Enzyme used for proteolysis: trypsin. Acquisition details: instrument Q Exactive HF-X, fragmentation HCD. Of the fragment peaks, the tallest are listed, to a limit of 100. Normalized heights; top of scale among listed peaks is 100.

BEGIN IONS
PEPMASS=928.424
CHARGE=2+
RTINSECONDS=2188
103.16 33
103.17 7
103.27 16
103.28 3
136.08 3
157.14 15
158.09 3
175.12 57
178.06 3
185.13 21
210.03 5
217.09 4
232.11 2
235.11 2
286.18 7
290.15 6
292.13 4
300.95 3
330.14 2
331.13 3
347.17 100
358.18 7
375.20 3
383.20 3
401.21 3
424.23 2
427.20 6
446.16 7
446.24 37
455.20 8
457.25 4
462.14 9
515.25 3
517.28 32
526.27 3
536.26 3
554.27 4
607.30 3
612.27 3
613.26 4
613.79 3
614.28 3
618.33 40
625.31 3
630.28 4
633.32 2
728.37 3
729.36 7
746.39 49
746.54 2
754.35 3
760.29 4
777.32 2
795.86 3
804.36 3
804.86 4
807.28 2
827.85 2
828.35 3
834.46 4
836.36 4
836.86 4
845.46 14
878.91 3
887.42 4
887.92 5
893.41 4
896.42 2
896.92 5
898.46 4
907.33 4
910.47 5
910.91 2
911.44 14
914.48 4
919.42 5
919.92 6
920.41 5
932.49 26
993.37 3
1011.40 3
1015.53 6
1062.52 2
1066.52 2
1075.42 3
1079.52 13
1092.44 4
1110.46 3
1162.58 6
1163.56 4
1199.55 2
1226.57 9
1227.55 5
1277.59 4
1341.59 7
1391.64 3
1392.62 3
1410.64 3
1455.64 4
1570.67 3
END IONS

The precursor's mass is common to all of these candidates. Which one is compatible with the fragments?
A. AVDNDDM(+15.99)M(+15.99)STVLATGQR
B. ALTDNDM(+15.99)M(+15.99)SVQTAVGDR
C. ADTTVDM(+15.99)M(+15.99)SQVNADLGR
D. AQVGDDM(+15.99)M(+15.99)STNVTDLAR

Answer: B, ALTDNDM(+15.99)M(+15.99)SVQTAVGDR.

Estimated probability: 0.99
Matched peaks:
- 157.14: a2
- 158.09: y1-17
- 175.12: y1
- 185.13: b2
- 217.09: int. TD
- 286.18: b3
- 290.15: y2
- 330.14: y3-17
- 331.13: int. TDN
- 347.17: y3
- 383.20: b4-18
- 401.21: b4
- 446.16: int. TDND
- 446.24: y4
- 515.25: b5
- 517.28: y5
- 612.27: b6-18
- 613.26: b6-17
- 613.79: y11^2+
- 618.33: y6
- 630.28: b6
- 729.36: y7-17
- 746.39: y7
- 760.29: b7-17
- 777.32: b7
- 804.36: y15-64^2+
- 804.86: y15-64^2+ isotope
- 827.85: y15-17^2+
- 828.35: y15-17^2+ isotope
- 836.36: y15^2+
- 836.86: y15^2+ isotope
- 845.46: y8
- 907.33: b8-17
- 914.48: y9-18
- 919.42: precursor-18^2+
- 919.92: precursor-17^2+
- 932.49: y9
- 993.37: b9-18
- 1011.40: b9
- 1015.53: y10-64
- 1079.52: y10
- 1092.44: b10-18
- 1110.46: b10
- 1226.57: y11
- 1277.59: y12-64
- 1341.59: y12
- 1391.64: y13-64
- 1455.64: y13
- 1570.67: y14